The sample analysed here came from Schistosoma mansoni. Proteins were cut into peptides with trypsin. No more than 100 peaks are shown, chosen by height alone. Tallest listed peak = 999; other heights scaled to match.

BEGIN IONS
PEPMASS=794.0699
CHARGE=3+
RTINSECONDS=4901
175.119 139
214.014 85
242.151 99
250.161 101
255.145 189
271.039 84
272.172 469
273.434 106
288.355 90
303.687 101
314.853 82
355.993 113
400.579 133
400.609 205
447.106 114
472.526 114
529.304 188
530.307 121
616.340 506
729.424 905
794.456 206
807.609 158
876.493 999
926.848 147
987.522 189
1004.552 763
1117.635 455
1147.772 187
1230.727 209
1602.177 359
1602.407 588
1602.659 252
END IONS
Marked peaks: 175.119 = y(1); 242.151 = int(LQ); 255.145 = y(2)-NH3; 272.172 = y(2); 529.304 = y(5); 530.307 = y(5) iso1; 616.340 = y(6); 729.424 = y(7); 876.493 = y(8); 987.522 = y(9)-NH3; 1004.552 = y(9); 1117.635 = y(10); 1230.727 = y(11)
Best match: VAM[Oxidation]QDATAQM[Oxidation]ALLQFISSGLPR
P(correct): 0.90
Runners-up: none found
Mods: oxidation on M3 and oxidation on M10 | Elemental formula: C102H170N28O33S2 | Theoretical neutral mass: 2379.1927 Da | Mass error: -2.0 ppm | Share of listed intensity explained: 62% | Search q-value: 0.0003 | Protein match: Aconitate hydratase, mitochondrial (A0A3Q0KGR3) | Protein positions: 89-110 | Taxon: Schistosoma mansoni | Precursor neutral mass: 2379.188 Da | Residues the ladder does not order: V1-A11, S18-L20